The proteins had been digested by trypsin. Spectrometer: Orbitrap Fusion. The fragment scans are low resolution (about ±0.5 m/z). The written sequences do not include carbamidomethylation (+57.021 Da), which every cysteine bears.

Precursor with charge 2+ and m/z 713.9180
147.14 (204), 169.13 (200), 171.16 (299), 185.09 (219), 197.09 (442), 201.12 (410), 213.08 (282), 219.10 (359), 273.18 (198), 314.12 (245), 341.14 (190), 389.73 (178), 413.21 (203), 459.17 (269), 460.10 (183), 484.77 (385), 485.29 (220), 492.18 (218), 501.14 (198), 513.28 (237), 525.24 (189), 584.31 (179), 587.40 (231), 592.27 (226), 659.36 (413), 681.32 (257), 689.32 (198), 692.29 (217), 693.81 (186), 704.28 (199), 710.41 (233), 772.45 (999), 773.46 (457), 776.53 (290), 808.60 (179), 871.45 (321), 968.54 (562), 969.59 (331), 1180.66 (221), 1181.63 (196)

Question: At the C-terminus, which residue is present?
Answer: That is lysine (K).

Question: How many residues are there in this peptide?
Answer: The peptide has 14 residues.

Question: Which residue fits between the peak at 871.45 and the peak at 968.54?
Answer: The difference is 97.09, which corresponds to proline (P), residue mass 97.05.

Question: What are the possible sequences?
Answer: VFPDPVISIAVAAK (0.99)

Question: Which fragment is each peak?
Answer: {"772.45": "y8", "968.54": "y10", "773.46": "y8 iso1", "659.36": "y7", "201.12": "y2-NH3", "484.77": "y10++", "219.10": "a2", "969.59": "y10 iso1", "871.45": "y9", "459.17": "b4 or y5", "1180.66": "y12", "147.14": "y1", "1181.63": "y12 iso1"}

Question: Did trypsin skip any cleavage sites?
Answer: No, none.

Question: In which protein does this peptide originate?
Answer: Elongation factor G 2 (fusA2, Q10W80), residues 400 to 413.

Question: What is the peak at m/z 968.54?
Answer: For m/z 968.54, the assignment is y10: the last 10 residues (PVISIAVAAK), charge 1+.